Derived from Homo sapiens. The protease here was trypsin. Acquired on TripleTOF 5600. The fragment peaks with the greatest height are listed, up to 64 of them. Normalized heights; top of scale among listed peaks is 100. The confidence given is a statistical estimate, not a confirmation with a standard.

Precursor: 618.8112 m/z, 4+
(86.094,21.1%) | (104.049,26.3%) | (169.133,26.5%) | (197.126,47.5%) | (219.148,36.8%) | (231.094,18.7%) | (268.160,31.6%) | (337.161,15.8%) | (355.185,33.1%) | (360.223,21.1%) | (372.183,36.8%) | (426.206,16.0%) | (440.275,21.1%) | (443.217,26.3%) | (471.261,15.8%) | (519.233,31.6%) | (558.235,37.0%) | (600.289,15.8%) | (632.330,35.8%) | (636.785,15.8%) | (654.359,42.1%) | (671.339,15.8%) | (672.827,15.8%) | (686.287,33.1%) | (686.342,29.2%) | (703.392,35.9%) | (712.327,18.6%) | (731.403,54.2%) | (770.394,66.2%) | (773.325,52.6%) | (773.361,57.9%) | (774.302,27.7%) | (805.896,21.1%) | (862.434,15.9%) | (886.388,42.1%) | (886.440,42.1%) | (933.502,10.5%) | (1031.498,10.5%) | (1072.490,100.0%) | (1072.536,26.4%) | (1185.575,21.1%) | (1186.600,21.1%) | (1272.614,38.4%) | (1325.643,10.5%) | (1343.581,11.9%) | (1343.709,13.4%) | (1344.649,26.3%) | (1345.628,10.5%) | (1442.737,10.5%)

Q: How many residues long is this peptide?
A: Length: 21 residues.

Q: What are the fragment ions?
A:
m/z 443.217: y3 +MHR
m/z 558.235: y4 +D
m/z 686.287: y5 +Q
m/z 773.325: y6 +S
m/z 886.440: y7 +L
m/z 1072.490: y8 +W
m/z 1185.575: y9 +I
m/z 1272.614: y10 +S
m/z 1442.737: y12 +VA
m/z 770.394: y13^2+ +P
m/z 805.896: y14^2+ +A
m/z 360.223: b3 +VFL
m/z 731.403: b6 +EEL
m/z 862.434: b7 +M
m/z 933.502: b8 +A
m/z 426.206: y3-NH3
m/z 1325.643: y11-H2O
m/z 471.261: b4-H2O
m/z 600.289: b5-H2O
m/z 219.148: a2
m/z 703.392: a6
m/z 169.133: internal PV-CO
m/z 197.126: internal PV
m/z 268.160: internal APV
m/z 654.359: internal PVASIW
m/z 86.094: immonium L/I

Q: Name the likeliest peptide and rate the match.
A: VFLEELMAPVASIWLSQDMHR (high, 98%)

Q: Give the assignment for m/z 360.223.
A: Identity of m/z 360.223: b3 - the first 3 residues (VFL), charge 1+.